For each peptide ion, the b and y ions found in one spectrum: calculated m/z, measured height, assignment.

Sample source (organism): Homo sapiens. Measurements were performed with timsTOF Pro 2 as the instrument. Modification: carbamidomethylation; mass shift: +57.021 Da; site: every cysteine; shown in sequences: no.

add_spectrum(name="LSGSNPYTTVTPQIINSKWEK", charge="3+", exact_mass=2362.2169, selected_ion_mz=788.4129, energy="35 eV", peaks=[(345.177, 19, "b4"), (452.748, 15, "y7(2+)"), (459.220, 30, "b5"), (462.235, 28, "y3"), (509.290, 16, "y8(2+)"), (556.273, 16, "b6"), (590.330, 23, "y4"), (621.846, 100, "y10(2+)"), (672.370, 31, "y11(2+)"), (677.362, 24, "y5"), (719.336, 42, "b7"), (721.904, 35, "y12(2+)"), (791.405, 32, "y6"), (820.384, 6, "b8"), (822.951, 30, "y14(2+)"), (904.483, 30, "y15(2+)"), (904.489, 53, "y7"), (921.431, 7, "b9"), (951.502, 22, "b18(2+)"), (953.009, 98, "y16(2+)"), (1010.031, 41, "y17(2+)"), (1017.573, 30, "y8"), (1020.500, 19, "b10"), (1044.542, 38, "b19(2+)"), (1053.547, 46, "y18(2+)"), (1082.058, 18, "y19(2+)"), (1121.547, 8, "b11"), (1125.574, 43, "y20(2+)"), (1145.631, 6, "y9"), (1242.684, 21, "y10"), (1343.732, 16, "y11"), (1442.800, 6, "y12"), (1543.848, 31, "y13")])

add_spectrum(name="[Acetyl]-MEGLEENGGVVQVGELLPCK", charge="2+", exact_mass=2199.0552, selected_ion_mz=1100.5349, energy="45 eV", peaks=[(307.143, 62, "y2"), (360.122, 79, "b3"), (404.196, 70, "y3"), (473.206, 61, "b4"), (517.280, 87, "y4"), (602.249, 46, "b5"), (630.364, 24, "y5"), (731.292, 12, "b6"), (816.428, 50, "y7"), (915.497, 23, "y8"), (959.378, 12, "b9"), (1058.446, 11, "b10"), (1142.624, 26, "y10"), (1298.714, 40, "y12"), (1355.735, 11, "y13"), (1384.641, 100, "b13")])

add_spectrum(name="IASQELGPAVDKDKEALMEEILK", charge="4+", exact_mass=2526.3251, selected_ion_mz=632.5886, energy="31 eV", peaks=[(260.197, 46, "y2"), (272.160, 20, "b3"), (400.219, 27, "b4"), (502.324, 9, "y4"), (529.262, 59, "b5"), (631.366, 100, "y5"), (699.367, 39, "b7"), (762.407, 39, "y6"), (781.411, 19, "y13(2+)"), (830.945, 40, "y14(2+)"), (867.457, 9, "b9"), (875.491, 61, "y7"), (914.990, 39, "y16(2+)"), (943.501, 45, "y17(2+)"), (1000.043, 18, "y18(2+)"), (1064.564, 23, "y19(2+)"), (1075.570, 19, "y9"), (1134.575, 45, "b21(2+)"), (1561.814, 10, "y13")])

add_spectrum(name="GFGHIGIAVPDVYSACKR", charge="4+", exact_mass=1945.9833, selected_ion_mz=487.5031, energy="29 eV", peaks=[(232.126, 78, "y3(2+)"), (399.178, 67, "b4"), (442.226, 39, "y7(2+)"), (463.245, 15, "y3"), (499.740, 67, "y8(2+)"), (512.262, 100, "b5"), (534.282, 36, "y4"), (548.266, 94, "y9(2+)"), (569.283, 33, "b6"), (621.314, 32, "y5"), (682.367, 42, "b7"), (753.404, 92, "b8"), (784.377, 78, "y6"), (883.445, 62, "y7"), (998.472, 53, "y8"), (1095.525, 19, "y9")])

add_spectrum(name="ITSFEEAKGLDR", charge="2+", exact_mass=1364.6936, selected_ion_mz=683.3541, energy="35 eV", peaks=[(403.230, 20, "y3"), (449.239, 8, "b4"), (460.251, 100, "y4"), (578.282, 38, "b5"), (588.346, 53, "y5"), (659.383, 47, "y6"), (707.325, 16, "b6"), (778.362, 46, "b7"), (788.426, 37, "y7"), (917.469, 50, "y8"), (1064.537, 30, "y9"), (1151.569, 54, "y10"), (1191.589, 20, "b11"), (1252.617, 8, "y11")])

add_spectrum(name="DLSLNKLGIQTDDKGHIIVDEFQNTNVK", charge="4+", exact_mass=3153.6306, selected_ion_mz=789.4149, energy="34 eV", peaks=[(316.150, 26, "b3"), (360.224, 45, "y3"), (425.725, 56, "y7(2+)"), (429.234, 58, "b4"), (461.272, 58, "y4"), (543.277, 48, "b5"), (547.759, 12, "y9(2+)"), (575.315, 27, "y5"), (597.293, 44, "y10(2+)"), (649.851, 71, "b12(2+)"), (671.372, 38, "b6"), (703.373, 24, "y6"), (784.456, 28, "b7"), (807.418, 60, "y14(2+)"), (841.478, 78, "b8"), (850.442, 37, "y7"), (868.452, 61, "b16(2+)"), (924.994, 73, "b17(2+)"), (954.562, 96, "b9"), (986.492, 12, "y17(2+)"), (1037.016, 57, "y18(2+)"), (1094.511, 59, "y9"), (1153.105, 32, "b21(2+)"), (1193.580, 15, "y10"), (1226.640, 59, "b22(2+)"), (1306.664, 25, "y11"), (1306.688, 42, "y23(2+)"), (1363.709, 100, "y24(2+)"), (1419.748, 29, "y12")])